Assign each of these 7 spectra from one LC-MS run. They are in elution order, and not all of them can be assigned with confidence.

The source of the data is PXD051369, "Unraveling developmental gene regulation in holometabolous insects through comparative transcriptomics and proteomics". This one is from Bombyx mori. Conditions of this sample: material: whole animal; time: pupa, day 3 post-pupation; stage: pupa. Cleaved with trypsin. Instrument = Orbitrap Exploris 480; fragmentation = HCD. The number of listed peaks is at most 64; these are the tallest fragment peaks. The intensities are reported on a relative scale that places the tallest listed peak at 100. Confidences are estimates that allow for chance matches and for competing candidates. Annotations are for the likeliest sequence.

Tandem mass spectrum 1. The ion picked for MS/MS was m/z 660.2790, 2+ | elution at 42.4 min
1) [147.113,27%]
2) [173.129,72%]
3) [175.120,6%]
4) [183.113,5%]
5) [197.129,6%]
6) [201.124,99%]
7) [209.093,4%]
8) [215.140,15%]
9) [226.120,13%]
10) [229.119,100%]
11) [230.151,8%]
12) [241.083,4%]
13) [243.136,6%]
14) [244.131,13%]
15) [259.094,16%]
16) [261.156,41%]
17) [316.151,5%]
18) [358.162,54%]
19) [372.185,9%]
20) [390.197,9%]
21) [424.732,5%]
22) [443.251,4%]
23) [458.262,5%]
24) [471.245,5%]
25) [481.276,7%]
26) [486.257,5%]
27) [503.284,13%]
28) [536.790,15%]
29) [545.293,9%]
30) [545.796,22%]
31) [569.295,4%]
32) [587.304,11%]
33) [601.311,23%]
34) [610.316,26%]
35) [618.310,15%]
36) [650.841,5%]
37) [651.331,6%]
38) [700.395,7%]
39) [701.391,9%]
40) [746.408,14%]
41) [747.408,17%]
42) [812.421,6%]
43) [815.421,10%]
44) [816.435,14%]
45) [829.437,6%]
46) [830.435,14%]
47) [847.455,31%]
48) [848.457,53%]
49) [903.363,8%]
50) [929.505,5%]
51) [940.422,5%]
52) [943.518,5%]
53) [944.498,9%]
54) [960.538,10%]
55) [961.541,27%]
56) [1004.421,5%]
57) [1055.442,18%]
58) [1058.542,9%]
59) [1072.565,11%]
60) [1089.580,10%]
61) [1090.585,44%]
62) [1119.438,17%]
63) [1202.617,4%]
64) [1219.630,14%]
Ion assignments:
147.113 y1
173.129 a2
183.113 b2-H2O
201.124 b2
316.151 b3
903.363 y7
1004.421 y8
1055.442 y9-CH4SO
1119.438 y9
Leading candidate: TVDTSEM[Dioxidation]VM[Oxidation]MK
ID confidence: 0.15
Not ruled out: TVDTSEMVM[Oxidation]M[Dioxidation]K (0.15); TVDTSEM[Dioxidation]VMM[Oxidation]K (0.10)

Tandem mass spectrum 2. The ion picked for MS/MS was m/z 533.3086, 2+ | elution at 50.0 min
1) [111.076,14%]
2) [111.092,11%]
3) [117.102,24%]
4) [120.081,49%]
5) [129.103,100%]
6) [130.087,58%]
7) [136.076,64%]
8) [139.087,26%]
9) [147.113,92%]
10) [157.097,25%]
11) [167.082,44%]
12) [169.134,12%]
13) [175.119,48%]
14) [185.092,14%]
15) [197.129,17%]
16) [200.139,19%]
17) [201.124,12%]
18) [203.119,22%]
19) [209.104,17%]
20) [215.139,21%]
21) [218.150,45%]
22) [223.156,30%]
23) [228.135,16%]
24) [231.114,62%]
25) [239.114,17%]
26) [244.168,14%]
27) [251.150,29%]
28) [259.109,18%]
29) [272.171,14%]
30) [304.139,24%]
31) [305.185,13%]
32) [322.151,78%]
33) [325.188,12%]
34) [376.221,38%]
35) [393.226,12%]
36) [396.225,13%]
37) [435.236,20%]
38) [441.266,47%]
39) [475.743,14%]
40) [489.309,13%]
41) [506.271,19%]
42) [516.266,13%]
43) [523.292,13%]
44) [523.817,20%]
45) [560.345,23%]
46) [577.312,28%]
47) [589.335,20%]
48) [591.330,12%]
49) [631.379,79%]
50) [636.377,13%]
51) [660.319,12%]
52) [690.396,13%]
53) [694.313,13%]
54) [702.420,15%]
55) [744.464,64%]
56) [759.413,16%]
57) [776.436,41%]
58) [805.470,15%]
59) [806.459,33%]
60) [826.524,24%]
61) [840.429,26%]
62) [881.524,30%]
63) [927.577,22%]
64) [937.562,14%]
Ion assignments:
129.103 y1-H2O
130.087 y1-NH3
147.113 y1
157.097 a2
167.082 b2-H2O
185.092 b2
200.139 y2-H2O
201.124 y2-NH3
209.104 int AH
218.150 y2
223.156 int HL-CO
251.150 int HL
304.139 b3-H2O
322.151 b3
376.221 y4
393.226 int AHLA
435.236 b4
441.266 y9 2+
489.309 y5
506.271 b5
560.345 y6
577.312 b6
631.379 y7
690.396 b7
744.464 y8
759.413 b8-H2O
881.524 y9
Leading candidate: [Acetyl]-AAHLAALSAAK
ID confidence: 0.85
Not ruled out: none
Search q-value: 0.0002; From protein: Pupal cuticle protein (PCP, P42852); Order not fixed by the main ion series: A1-A2, S8-A9

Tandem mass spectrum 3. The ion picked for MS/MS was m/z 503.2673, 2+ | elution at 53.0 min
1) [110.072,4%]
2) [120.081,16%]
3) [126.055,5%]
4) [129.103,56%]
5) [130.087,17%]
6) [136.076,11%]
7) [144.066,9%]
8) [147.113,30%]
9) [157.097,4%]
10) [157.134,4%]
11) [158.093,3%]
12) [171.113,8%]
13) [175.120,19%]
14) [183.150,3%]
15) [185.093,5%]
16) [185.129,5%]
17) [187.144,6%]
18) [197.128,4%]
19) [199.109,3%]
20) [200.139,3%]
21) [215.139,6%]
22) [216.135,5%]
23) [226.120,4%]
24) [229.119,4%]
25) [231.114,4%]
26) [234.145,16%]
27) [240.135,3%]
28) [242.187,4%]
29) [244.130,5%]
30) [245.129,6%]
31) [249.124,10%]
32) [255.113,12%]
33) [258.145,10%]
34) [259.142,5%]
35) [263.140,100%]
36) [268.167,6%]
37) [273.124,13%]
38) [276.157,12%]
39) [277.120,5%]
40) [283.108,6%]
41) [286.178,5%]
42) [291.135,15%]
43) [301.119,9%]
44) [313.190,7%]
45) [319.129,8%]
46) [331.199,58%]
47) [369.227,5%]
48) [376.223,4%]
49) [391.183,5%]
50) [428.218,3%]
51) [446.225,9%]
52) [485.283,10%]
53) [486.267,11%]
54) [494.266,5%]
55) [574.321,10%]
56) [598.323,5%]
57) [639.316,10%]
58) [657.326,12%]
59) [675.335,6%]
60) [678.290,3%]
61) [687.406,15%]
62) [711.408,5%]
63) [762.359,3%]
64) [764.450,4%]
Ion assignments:
120.081 immonium F
129.103 y1-H2O
130.087 y1-NH3
144.066 a1
147.113 y1
216.135 y2-H2O
234.145 y2
291.135 a2
301.119 b2-H2O
313.190 y3-H2O
319.129 b2
331.199 y3
428.218 y4-H2O
446.225 y4
494.266 precursor-H2O 2+
574.321 y5
657.326 b5-H2O
675.335 b5
687.406 y6
Leading candidate: [Acetyl]-EFIKDPSK
ID confidence: 0.85
Not ruled out: none
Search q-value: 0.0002; Order not fixed by the main ion series: E1-F2

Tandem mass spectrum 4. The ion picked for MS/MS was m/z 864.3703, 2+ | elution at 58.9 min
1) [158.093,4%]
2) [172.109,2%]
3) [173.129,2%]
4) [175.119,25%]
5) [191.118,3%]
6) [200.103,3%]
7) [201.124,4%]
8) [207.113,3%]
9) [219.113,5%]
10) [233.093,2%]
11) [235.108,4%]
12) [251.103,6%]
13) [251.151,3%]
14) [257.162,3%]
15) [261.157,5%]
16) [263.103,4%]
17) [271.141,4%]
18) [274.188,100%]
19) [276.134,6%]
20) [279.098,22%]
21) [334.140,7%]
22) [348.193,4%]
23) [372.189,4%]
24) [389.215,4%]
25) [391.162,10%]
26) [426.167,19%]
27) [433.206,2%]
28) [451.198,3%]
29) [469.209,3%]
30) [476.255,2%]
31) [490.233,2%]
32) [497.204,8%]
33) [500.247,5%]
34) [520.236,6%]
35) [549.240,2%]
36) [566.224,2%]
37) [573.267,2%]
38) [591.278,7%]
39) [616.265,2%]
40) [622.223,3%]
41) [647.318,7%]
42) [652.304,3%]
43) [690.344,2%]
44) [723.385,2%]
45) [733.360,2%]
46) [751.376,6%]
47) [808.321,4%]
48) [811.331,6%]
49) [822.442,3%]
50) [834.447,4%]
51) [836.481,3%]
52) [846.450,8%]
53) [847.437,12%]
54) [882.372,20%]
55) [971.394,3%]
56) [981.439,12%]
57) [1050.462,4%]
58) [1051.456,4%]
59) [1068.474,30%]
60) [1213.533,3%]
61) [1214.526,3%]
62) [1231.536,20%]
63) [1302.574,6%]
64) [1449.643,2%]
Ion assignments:
251.103 a2
261.157 y2
279.098 b2
334.140 int DFA
426.167 b3
433.206 y4
469.209 a4
497.204 b4
520.236 y5
616.265 y12 2+
811.331 y8
882.372 y9
981.439 y10
1050.462 y11-H2O
1068.474 y11
1213.533 y12-H2O
1214.526 y12-H2O isotope
1231.536 y12
1302.574 y13
1449.643 y14
Leading candidate: YDFAYSVAD[Dehydrated]GHSGDNK
ID confidence: 0.85
Not ruled out: none
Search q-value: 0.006; Order not fixed by the main ion series: Y1-D2, D9-H11, G13-D14, N15-K16

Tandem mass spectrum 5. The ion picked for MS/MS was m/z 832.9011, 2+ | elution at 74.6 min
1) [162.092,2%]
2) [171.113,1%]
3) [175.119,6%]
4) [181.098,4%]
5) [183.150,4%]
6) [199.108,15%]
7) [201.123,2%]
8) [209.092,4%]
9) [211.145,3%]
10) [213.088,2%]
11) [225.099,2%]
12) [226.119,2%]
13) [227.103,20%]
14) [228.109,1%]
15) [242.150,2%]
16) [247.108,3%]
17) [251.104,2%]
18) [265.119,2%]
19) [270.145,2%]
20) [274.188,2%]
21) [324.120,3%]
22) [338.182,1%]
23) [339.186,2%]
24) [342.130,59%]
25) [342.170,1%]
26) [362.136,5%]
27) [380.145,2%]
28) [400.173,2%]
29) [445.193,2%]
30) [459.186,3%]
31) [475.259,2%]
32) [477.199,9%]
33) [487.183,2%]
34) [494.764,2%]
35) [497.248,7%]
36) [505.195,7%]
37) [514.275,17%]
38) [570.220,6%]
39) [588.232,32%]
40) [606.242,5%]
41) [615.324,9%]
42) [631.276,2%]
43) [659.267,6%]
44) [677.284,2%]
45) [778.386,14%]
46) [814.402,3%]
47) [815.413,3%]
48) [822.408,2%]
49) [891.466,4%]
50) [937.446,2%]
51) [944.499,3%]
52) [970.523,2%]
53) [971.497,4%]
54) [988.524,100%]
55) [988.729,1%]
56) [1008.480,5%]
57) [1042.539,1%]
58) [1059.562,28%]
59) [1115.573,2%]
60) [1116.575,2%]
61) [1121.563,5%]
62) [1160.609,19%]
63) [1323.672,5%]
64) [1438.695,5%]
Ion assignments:
175.119 y1
183.150 int PI-CO
199.108 a2
209.092 b2-H2O
211.145 int PI
226.119 int PQ
227.103 b2
228.109 b2 isotope
247.108 int YT-H2O
265.119 int YT
270.145 int TAP
324.120 b3-H2O
342.130 b3
362.136 int DYT-H2O
380.145 int DYT
475.259 int PIYT
477.199 a4
487.183 b4-H2O
494.764 y8 2+
497.248 y4-NH3
505.195 b4
514.275 y4
588.232 b5-H2O
606.242 b5
615.324 y5
659.267 b6-H2O
677.284 b6
778.386 y6
891.466 y7
971.497 y8-NH3
988.524 y8
1042.539 y9-NH3
1059.562 y9
1160.609 y10
1323.672 y11
1438.695 y12
Leading candidate: [Delta:H(2)C(2)]-EADYTAPIYTPQNR
ID confidence: 0.85
Not ruled out: none
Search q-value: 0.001; Order not fixed by the main ion series: E1-A2, P11-N13

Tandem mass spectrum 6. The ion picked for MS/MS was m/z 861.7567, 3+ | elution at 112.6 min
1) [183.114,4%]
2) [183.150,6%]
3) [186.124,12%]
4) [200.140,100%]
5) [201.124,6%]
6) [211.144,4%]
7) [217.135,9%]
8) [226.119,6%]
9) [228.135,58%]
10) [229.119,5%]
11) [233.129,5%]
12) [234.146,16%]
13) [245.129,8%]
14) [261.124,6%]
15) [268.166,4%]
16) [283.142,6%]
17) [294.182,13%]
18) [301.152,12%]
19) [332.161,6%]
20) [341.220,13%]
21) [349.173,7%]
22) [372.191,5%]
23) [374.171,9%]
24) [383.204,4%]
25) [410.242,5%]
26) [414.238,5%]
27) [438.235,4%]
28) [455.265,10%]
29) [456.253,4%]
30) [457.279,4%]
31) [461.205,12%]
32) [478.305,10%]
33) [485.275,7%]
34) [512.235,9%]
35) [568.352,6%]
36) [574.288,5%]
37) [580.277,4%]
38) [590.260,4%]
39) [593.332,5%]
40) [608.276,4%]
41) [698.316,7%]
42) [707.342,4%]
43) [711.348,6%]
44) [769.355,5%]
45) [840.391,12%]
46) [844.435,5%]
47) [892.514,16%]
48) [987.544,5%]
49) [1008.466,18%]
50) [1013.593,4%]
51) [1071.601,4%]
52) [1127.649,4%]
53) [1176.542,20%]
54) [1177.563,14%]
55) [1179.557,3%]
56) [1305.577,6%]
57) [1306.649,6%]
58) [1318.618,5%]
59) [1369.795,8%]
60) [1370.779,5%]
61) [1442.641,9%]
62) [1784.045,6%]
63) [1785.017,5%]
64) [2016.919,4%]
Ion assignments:
183.150 int IP-CO
200.140 a2
211.144 int IP
217.135 int PF-CO
228.135 b2
233.129 int PY-CO
234.146 y2
245.129 int PF
261.124 int PY
332.161 int PYA
341.220 b3
349.173 y3
374.171 int EPF
438.235 b4-NH3
455.265 b4
461.205 int PYAE
512.235 y4
568.352 b5
574.288 int PYAEL
698.316 y5
711.348 int PYAELH
769.355 y6
1008.466 y16 2+
1176.542 y9
1305.577 y10
1442.641 y11
Leading candidate: [Carbamidomethyl]-GLLNIPYAELHEPFYAWYDSK
ID confidence: 0.70
Not ruled out: none

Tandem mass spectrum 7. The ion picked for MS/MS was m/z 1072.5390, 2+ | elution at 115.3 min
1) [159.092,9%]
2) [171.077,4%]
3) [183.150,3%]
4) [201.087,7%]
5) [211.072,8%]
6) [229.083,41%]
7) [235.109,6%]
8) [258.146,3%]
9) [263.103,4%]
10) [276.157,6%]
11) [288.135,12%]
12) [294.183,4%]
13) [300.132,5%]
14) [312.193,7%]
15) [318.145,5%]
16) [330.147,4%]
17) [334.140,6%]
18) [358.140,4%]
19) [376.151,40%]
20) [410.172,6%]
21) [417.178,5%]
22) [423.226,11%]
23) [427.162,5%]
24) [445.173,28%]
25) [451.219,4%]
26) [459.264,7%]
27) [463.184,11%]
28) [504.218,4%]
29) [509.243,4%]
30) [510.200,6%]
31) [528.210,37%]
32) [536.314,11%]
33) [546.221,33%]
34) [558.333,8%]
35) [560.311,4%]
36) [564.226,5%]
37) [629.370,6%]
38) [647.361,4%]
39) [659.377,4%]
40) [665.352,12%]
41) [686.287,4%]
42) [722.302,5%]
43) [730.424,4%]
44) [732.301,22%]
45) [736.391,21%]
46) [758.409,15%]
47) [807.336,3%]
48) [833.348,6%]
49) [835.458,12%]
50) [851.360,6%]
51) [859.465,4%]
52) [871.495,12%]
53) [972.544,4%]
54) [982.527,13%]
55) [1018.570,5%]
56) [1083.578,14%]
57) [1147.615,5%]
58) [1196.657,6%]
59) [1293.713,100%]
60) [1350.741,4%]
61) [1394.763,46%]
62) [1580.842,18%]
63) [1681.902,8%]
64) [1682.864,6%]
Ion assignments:
159.092 immonium W
201.087 a2
211.072 b2-H2O
229.083 b2
235.109 int FS
258.146 y2-H2O
263.103 int DF
276.157 y2
288.135 int TW
294.183 int TPL-H2O
312.193 int TPL
358.140 b3-H2O
376.151 b3
423.226 y3
445.173 b4-H2O
459.264 int PLTF
463.184 b4
536.314 y4
546.221 b5-H2O
558.333 int PLTFV
629.370 int PLTFVA
647.361 y11 2+
665.352 y5
732.301 b6-H2O
736.391 y6
833.348 b7-H2O
835.458 y7
851.360 b7
982.527 y8
1083.578 y9
1196.657 y10
1293.713 y11
1394.763 y12
1580.842 y13
1681.902 y14
Leading candidate: [Acetyl]-ADFSTWTPLTFVAELFEK
ID confidence: 0.85
Not ruled out: none
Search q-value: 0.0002; From protein: Dihydropteridine reductase (101742526, A0A8R2M6A5); Order not fixed by the main ion series: A1-D2, E17-K18